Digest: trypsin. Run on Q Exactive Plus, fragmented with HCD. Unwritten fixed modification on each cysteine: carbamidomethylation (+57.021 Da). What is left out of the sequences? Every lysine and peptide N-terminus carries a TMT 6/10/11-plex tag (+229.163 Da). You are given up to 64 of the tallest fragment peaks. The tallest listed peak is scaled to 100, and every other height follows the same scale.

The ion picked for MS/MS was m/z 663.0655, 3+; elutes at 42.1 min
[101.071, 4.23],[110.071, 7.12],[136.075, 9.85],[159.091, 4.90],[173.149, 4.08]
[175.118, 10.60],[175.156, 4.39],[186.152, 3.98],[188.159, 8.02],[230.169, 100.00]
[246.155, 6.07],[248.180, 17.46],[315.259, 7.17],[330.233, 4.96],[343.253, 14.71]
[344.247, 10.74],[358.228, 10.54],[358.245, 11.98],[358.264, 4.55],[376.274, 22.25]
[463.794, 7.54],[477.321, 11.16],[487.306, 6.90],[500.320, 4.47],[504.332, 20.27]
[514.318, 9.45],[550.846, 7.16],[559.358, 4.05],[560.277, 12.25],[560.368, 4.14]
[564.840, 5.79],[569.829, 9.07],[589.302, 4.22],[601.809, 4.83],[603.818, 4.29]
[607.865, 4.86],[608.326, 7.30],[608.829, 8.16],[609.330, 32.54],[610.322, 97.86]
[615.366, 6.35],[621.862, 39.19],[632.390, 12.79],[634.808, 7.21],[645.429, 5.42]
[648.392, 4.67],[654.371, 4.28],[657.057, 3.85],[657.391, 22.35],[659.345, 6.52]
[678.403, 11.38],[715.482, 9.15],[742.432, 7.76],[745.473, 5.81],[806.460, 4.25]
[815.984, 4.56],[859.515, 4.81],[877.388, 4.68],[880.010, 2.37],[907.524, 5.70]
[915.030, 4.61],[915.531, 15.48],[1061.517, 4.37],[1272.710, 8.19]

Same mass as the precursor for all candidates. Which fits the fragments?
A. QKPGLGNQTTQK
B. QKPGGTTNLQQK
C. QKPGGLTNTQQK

QKPGGTTNLQQK, listed as B. Series b and y, matched ions: 8 for A, 16 for B and 11 for C.

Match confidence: 99%
Peak assignments: 101.07 imm Q, 230.17 cleaved tag, 330.23 a1, 358.23 b1, 358.25 b2^2, 358.26 y1-H2O, 376.27 y1, 463.79 b5^2, 487.31 y2-NH3, 504.33 y2, 514.32 b6^2, 564.84 b7^2, 615.37 y3-NH3, 621.86 b8^2, 632.39 y3, 657.06 parent-H2O^3, 657.39 parent-NH3^3, 678.40 b9^2, 715.48 b2, 742.43 b10^2, 745.47 y4, 806.46 b11^2, 859.52 y5, 1272.71 y10